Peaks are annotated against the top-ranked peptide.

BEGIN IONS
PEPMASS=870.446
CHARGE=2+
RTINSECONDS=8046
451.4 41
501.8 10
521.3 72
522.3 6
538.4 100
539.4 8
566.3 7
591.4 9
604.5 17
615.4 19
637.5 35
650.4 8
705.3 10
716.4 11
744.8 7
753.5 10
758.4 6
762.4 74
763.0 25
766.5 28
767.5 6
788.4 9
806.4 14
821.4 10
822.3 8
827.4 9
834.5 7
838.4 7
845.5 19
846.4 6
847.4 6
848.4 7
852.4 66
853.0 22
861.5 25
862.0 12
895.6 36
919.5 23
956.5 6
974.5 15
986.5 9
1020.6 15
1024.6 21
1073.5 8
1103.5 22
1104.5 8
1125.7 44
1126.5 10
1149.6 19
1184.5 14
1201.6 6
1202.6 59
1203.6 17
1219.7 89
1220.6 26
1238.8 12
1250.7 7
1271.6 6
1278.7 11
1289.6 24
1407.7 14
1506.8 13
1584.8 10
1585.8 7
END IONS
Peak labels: 451.4 is y_1, 538.4 is y_2, 539.4 is y_2 iso1, 615.4 is b_6, 637.5 is y_3, 716.4 is b_7, 753.5 is y_11-18(2+), 762.4 is y_11(2+), 766.5 is y_4, 767.5 is y_4 iso1, 827.4 is b_8-18, 845.5 is b_8, 846.4 is b_8 iso1, 861.5 is precursor-18(2+), 895.6 is y_5, 956.5 is b_9-18, 974.5 is b_9, 1024.6 is y_6, 1103.5 is b_10, 1104.5 is b_10 iso1, 1125.7 is y_7, 1126.5 is y_7 iso1, 1184.5 is b_11-18, 1202.6 is b_11, 1203.6 is b_11 iso1, 1238.8 is y_8, 1271.6 is b_12-18, 1289.6 is b_12, 1506.8 is y_11-17
First choice: TDPSTLTEEEVSK(tmtpro) (99%)
Molecular formula: C67[13C]7H123N15[15N]2O30 | Monoisotopic mass: 1738.8797 Da | Backbone bonds with an ion: 9 of 12 | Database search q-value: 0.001 | Species: Homo sapiens | Neutral mass: 1738.877 Da | Residues the ladder does not order: T1-D2, P3-T5

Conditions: Organism(s): Homo sapiens. Conditions of this sample: strain: Ramos; material: cells; extract: streptavidin enrichment of probe-labelled proteins (protein-directed ABPP); method: TMT multiplex, MS3, Orbitrap; multiplexed conditions: DMSO or competitors FWG-1A, FWG-1B, FWG-2A, FWG-2B (50 µM, 3 h) followed by alkyne probes FWG-3A, FWG-3B, FWG-4A, FWG-4B (10 µM, 1 h); fraction: 02. The digest was prepared with trypsin. Fragmented by CID. Fragment m/z values are accurate only to about 0.5.